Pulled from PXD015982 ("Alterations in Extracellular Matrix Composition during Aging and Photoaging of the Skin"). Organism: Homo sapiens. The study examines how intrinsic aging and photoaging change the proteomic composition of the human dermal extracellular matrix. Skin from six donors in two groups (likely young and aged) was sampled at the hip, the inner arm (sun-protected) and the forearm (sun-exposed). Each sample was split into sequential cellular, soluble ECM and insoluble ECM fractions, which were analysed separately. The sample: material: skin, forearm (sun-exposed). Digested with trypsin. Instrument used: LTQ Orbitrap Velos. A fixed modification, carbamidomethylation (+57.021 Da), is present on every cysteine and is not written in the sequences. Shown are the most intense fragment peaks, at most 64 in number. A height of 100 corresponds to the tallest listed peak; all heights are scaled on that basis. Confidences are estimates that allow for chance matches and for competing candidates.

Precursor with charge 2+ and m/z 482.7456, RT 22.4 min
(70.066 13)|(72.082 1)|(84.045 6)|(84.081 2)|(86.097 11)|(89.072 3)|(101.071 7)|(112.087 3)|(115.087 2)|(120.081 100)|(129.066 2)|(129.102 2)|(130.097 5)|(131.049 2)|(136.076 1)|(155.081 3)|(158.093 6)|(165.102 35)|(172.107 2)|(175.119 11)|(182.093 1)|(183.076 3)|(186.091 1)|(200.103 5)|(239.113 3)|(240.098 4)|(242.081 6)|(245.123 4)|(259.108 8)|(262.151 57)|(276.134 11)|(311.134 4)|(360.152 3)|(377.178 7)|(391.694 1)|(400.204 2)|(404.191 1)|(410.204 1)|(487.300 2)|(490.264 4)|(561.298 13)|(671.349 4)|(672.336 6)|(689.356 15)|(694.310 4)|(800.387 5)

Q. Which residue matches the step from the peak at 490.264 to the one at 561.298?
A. The spacing of 71.034 matches alanine (A), whose residue mass is 71.037.

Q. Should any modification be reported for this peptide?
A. Negative.

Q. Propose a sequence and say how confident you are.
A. FQQAIDSR
Estimated confidence: firm

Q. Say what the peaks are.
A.
- 120.081: imm F
- 262.151: y2
- 689.356: y6
- 561.298: y5
- 175.119: y1
- 276.134: b2
- 86.097: imm L/I
- 259.108: b2-NH3
- 377.178: y3
- 101.071: imm Q
- 158.093: y1-NH3
- 84.045: imm Q-NH3
- 672.336: y6-NH3
- 200.103: internal QA
- 800.387: y7-NH3
- 671.349: y6-H2O
- 245.123: y2-NH3
- 490.264: y4
- 360.152: y3-NH3
- 112.087: imm R-NH3
- 400.204: y7-H2O++
- 172.107: internal QA-CO
- 404.191: b3

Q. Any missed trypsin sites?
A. None.

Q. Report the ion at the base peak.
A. m/z 120.081 is imm F: the immonium ion of phenylalanine.

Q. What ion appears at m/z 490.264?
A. That peak, m/z 490.264, is y4: the last 4 residues (IDSR), charge 1+.

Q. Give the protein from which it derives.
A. Caspase-14 (CASP14, P31944), residues 68 to 75.